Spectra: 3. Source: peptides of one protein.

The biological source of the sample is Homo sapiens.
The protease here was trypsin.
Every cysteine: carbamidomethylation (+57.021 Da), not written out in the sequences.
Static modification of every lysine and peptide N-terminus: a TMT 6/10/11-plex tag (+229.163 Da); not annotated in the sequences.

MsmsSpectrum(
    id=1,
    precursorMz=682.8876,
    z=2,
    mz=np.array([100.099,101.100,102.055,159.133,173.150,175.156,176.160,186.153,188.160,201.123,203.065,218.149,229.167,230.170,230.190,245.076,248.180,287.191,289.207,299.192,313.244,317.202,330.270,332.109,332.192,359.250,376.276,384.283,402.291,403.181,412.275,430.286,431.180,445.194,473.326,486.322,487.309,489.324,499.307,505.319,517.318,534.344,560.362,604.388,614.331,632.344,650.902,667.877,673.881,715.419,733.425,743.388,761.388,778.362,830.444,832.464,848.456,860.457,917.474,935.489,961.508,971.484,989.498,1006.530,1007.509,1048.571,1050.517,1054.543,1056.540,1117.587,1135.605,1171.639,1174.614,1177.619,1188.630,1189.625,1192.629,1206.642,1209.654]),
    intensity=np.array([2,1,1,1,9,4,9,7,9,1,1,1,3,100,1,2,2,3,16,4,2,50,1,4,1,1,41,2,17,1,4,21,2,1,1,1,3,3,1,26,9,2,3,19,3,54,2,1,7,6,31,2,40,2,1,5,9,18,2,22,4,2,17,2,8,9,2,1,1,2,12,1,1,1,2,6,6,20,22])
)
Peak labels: y1 +K 376.276, y2 +E 505.319, y3 +V 604.388, y4 +E 733.425, y5 +D 848.456, y6 +S 935.489, y7 +I 1048.571, b1 +S 317.202, b2 +I 430.286, b3 +S 517.318, b4 +D 632.344, b5 +E 761.388, b6 +V 860.457, b7 +E 989.498, y1-NH3 359.250, y2-H2O 487.309, y4-H2O 715.419, y5-H2O 830.444, y6-H2O 917.474, b2-H2O 412.275, b3-H2O 499.307, b4-H2O 614.331, b7-H2O 971.484, a1 289.207, a2 402.291, a3 489.324, a6 832.464, a7 961.508, precursor-H2O++ 673.881, internal-IS 201.123, internal-SD 203.065, internal-DE 245.076, internal-SDE 332.109, internal-SDEV 431.180, internal-ISDE 445.194, immonium E 102.055, whole tag 230.170
Candidates:
#1 SISDEVEK (prob. 0.99)

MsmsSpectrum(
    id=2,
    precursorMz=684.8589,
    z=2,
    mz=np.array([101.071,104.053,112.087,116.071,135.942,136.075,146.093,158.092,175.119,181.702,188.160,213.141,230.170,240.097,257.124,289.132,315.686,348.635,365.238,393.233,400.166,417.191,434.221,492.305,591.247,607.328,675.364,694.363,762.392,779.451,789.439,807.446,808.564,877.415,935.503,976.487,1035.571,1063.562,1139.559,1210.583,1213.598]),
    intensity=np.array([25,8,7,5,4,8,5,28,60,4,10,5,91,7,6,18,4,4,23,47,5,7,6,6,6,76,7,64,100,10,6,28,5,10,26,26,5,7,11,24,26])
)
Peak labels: y1 +R 175.119, y3 +QM 434.221, y5 +IQ 675.364, y6 +S 762.392, y7 +D 877.415, y8 +V 976.487, b1 +Y 393.233, b2 +V 492.305, b3 +D 607.328, b4 +S 694.363, b5 +I 807.446, b6 +Q 935.503, b7 +Q 1063.562, y1-NH3 158.092, y2-NH3 289.132, y3-NH3 417.191, b5-H2O 789.439, a1 365.238, a5 779.451, a7 1035.571, internal-QQ 257.124, immonium Q 101.071, immonium M 104.053, immonium R-NH3 112.087, immonium Y 136.075, whole tag 230.170
Candidates:
#1 YVDSIQQMR (prob. 0.99)

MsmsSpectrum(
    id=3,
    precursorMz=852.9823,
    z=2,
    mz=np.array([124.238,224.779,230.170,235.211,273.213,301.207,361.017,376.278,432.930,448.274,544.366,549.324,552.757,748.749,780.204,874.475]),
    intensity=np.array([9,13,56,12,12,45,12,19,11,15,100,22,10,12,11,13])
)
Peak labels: y1 +K 376.278, y3 +PA 544.366, b1 +A 301.207, b2 +F 448.274, b3 +T 549.324, b6 +PLD 874.475, a1 273.213, whole tag 230.170
Candidates:
#1 AFTPLDTADPAK (prob. 0.99)

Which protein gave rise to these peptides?
Tyrosine-protein kinase ABL1 (ABL1, P00519).

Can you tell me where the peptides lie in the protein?
SISDEVEK (501-508), AFTPLDTADPAK (647-658), YVDSIQQMR (1070-1078).

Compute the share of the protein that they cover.
29 of 1130 residues (3%).